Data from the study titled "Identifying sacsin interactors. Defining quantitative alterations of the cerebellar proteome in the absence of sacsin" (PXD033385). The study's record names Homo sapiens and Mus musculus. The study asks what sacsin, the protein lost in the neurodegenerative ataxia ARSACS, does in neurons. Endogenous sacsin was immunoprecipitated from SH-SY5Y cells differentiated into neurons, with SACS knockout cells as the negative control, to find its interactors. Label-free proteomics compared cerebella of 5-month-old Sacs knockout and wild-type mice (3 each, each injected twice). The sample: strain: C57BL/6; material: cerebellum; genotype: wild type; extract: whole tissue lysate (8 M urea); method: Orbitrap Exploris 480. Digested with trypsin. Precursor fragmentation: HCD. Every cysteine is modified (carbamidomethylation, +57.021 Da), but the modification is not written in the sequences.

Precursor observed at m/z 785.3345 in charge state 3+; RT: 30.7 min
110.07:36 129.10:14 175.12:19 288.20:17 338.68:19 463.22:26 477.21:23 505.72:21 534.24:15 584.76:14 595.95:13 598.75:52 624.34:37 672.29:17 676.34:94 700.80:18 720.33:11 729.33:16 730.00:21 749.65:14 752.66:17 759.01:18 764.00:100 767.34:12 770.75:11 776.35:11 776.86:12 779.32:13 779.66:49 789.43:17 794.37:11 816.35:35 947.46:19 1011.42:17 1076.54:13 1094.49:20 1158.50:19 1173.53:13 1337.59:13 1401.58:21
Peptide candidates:
#1 NQRNESSHGGEFGCTM(ox)EELR: very high
Mods: oxidation on M16
Chemical formula: C92H144N32O37S2
Monoisotopic mass: 2352.9812 Da
Mass error: +0.2 ppm
Matched intensity: 57%
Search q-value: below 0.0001
Observed mass: 2352.982 Da
Residues the ladder does not order: N1-S6, T15-E18
Fragment annotation: 110.07 is imm. H; 175.12 is y1; 288.20 is y2; 477.21 is b8++; 505.72 is b9++; 534.24 is b10++; 598.75 is b11++; 672.29 is b12++; 700.80 is b13++; 729.33 is b6; 764.00 is parent-CH4SO+++; 776.35 is y6-H2O; 779.32 is parent-H2O+++; 779.66 is parent-NH3+++; 794.37 is y6; 816.35 is b7; 1011.42 is y8; 1094.49 is y9-CH4SO; 1158.50 is y9; 1401.58 is y12